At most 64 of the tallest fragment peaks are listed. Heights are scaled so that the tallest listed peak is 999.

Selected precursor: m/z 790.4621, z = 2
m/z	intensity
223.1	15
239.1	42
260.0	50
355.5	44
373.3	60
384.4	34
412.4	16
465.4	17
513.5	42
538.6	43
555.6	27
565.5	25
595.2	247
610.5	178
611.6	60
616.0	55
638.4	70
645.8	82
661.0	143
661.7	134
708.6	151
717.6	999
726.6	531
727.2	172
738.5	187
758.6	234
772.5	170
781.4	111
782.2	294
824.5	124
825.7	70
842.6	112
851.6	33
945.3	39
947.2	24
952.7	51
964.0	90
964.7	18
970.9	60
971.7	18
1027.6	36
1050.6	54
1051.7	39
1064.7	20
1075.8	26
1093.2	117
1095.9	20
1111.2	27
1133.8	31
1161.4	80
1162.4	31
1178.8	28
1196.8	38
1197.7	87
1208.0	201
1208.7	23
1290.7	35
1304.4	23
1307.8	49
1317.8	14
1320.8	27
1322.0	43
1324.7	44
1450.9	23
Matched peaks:
y3-H2O: 355.5
b3: 384.4
b5: 610.5
b5 iso1: 611.6
b11^2: 661.0
b12^2: 717.6
b6: 738.5
parent-H2O^2: 781.4
y7: 842.6
y8-H2O: 952.7
y8: 970.9
y8 iso1: 971.7
b9-NH3: 1075.8
y10-H2O: 1178.8
y10: 1196.8
b10: 1208.0
y11-NH3: 1307.8
b11: 1320.8
Peptide: VRQPEKPKEDLLK
Match confidence: confident, 99%
Competing matches: none in contention
Mods: none | Chemical formula: C70H122N20O21 | Theoretical neutral mass: 1578.9093 Da | Precursor mass error: +0.2 ppm | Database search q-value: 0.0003 | Protein match: Protein FAM83B (FAM83B, Q5T0W9) | Residues: 693-705 | Protein's organism: Homo sapiens | Neutral mass: 1578.910 Da

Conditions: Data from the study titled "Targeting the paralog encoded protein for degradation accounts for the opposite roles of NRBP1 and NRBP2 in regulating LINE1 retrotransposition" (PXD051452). Sample from Homo sapiens. Sample conditions: strain: MCF-7; material: cells; extract: immunoprecipitate, in-gel trypsin digest. The protease used was trypsin. Fragment masses are of low resolution, good to about 0.5 m/z.